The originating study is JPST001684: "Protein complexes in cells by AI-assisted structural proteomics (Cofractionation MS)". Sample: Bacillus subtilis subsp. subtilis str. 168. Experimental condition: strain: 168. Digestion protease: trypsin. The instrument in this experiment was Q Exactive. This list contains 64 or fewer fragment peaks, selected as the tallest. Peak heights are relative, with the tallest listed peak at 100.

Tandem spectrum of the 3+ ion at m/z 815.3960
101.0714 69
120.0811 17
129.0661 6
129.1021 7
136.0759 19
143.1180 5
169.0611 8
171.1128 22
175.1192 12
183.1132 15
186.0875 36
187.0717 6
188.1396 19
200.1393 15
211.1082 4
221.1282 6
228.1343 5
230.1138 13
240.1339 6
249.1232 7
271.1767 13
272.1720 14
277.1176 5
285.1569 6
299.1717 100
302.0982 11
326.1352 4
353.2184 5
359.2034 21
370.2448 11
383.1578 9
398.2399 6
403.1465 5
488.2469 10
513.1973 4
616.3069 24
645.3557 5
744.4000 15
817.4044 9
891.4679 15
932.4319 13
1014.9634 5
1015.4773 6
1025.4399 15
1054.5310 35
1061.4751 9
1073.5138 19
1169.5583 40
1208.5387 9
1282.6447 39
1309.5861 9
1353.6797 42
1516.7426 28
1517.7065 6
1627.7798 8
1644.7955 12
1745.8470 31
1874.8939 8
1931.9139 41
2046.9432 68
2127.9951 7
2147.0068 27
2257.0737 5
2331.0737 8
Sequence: LGQVN[Deamidated]GETQYALDYFKQESPR
Certainty: probable
Monoisotopic mass: 2443.1656 Da
Error: +0.2 ppm
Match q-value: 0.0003
Source protein: Manganese-dependent inorganic pyrophosphatase (ppaC, P37487)
Protein's organism: Bacillus subtilis
Precursor neutral mass: 2443.166 Da
Peak identities:
175.1192 → y1
272.1720 → y2
359.2034 → y3
488.2469 → y4
616.3069 → y5
744.4000 → y6
891.4679 → y7
1054.5310 → y8
1169.5583 → y9
1282.6447 → y10
1353.6797 → y11
1516.7426 → y12
1644.7955 → y13
1745.8470 → y14
1874.8939 → y15
1931.9139 → y16
2046.9432 → y17
1073.5138 → y18^2
2331.0737 → y20
171.1128 → b2
299.1717 → b3
398.2399 → b4
1627.7798 → y13-17
1014.9634 → y17-18^2
2127.9951 → y18-18
143.1180 → a2
271.1767 → a3
370.2448 → a4
169.0611 → int GE-18
186.0875 → int GQ
187.0717 → int GE
200.1393 → int QV-28
228.1343 → int QV
230.1138 → int TQ
285.1569 → int GQV
302.0982 → int N[Deamidated]GE
403.1465 → int N[Deamidated]GET
101.0714 → imm(Q)
120.0811 → imm(F)
136.0759 → imm(Y)